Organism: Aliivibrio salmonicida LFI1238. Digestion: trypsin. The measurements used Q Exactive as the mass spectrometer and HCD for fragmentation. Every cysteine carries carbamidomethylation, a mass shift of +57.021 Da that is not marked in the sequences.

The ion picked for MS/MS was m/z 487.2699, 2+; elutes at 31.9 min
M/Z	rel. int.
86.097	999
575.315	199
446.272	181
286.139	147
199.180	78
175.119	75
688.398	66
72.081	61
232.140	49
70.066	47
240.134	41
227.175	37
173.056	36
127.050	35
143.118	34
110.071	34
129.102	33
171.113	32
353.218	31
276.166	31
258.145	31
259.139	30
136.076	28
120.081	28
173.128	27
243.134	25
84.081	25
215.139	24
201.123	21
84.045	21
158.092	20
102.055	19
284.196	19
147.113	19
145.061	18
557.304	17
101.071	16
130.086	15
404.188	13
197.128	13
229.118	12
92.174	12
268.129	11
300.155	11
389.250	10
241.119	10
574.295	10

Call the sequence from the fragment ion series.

In neutral form, the 2+ precursor at m/z 487.2699 has a mass of 972.525 Da.

Start at 19.018 (water plus a proton) and follow the y series from the C-terminus:
y1 175.119: +156.101 = R
y2 276.166: +101.047 = T
y3 389.250: +113.084 = L/I
y4 446.272: +57.022 = G
y5 575.315: +129.043 = E
y6 688.398: +113.083 = L/I
From the final y ion to the whole peptide (MH+): 285.13 = a gap that may be E + R, or V + W (this step gives no order)

b ladder (N-terminus first), start = proton (1.007):
b2 173.056: +172.049 = a gap that may be D + G (this step gives no order)
b3 286.139: +113.083 = L/I

The steps fix <172.049>LLEGLTR, where a mass stands for residues that they leave open. L stands for leucine or isoleucine, which have the same mass.

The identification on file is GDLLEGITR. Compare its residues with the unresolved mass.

GD accounts for the 172.049 gap (calc. 172.048).
Total: 972.524 Da calculated, 972.525 Da from the precursor.

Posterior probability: 0.99
Matched peaks:
m/z 86.097: immonium L/I
m/z 575.315: y_5
m/z 446.272: y_4
m/z 286.139: b_3
m/z 199.180: internal LL-CO
m/z 175.119: y_1
m/z 688.398: y_6
m/z 227.175: internal LL
m/z 173.056: b_2
m/z 143.118: internal GI-CO
m/z 171.113: internal GI
m/z 276.166: y_2
m/z 258.145: a_3
m/z 259.139: y_2-NH3
m/z 243.134: internal LE
m/z 215.139: internal IT
m/z 201.123: internal DL-CO
m/z 84.045: immonium E-H2O
m/z 158.092: y_1-NH3
m/z 102.055: immonium E
m/z 145.061: a_2
m/z 557.304: y_5-H2O
m/z 197.128: internal IT-H2O
m/z 229.118: internal DL
m/z 268.129: b_3-H2O
m/z 300.155: internal LEG
m/z 389.250: y_3